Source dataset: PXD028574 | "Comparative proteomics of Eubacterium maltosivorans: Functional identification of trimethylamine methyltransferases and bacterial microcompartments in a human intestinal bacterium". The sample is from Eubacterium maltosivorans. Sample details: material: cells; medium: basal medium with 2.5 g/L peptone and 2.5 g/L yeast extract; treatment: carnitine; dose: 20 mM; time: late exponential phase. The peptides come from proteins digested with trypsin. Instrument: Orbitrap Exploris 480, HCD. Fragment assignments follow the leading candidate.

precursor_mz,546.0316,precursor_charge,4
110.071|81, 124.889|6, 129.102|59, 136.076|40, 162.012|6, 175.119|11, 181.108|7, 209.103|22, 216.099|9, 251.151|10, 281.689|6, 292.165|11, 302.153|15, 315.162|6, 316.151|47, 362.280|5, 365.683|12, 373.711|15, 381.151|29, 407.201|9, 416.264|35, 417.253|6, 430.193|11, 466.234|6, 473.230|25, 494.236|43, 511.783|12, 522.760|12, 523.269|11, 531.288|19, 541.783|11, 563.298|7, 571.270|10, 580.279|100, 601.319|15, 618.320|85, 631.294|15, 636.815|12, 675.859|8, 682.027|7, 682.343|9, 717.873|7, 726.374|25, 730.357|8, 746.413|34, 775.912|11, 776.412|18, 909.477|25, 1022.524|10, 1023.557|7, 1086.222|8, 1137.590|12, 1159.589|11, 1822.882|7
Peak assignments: 110.071 -> imm(H), 136.076 -> imm(Y), 175.119 -> y1, 181.108 -> a2, 209.103 -> b2, 216.099 -> internal TN, 251.151 -> internal LH, 292.165 -> internal YK, 316.151 -> b6++, 365.683 -> b7++, 373.711 -> y7++, 381.151 -> b4, 407.201 -> b8-H2O++, 416.264 -> y4, 430.193 -> internal TNVD, 473.230 -> b9++, 494.236 -> b5, 511.783 -> y9++, 522.760 -> b10++, 531.288 -> y5, 563.298 -> y15+++, 571.270 -> b11-H2O++, 580.279 -> b11++, 618.320 -> y6, 631.294 -> b6, 636.815 -> b12++, 675.859 -> y12++, 682.027 -> y19+++, 726.374 -> y13++, 730.357 -> b7, 746.413 -> y7, 775.912 -> y14++, 776.412 -> y14++ iso1, 909.477 -> y8, 1022.524 -> y19++, 1137.590 -> y10, 1822.882 -> b17
Peptide call: HAGDLHVTNVDIYKSDGIAR, probability 0.99
Modifications: none
Calculated monoisotopic mass: 2180.0974 Da
Precursor mass error: -0.1 ppm
Explained intensity: 81%
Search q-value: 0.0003
Protein: FAD-binding protein (CPZ25_013410, A0A4P9CC13)
Protein positions: 352-371
Measured neutral mass: 2180.097 Da
Order not fixed by the main ion series: G3-D4, I18-A19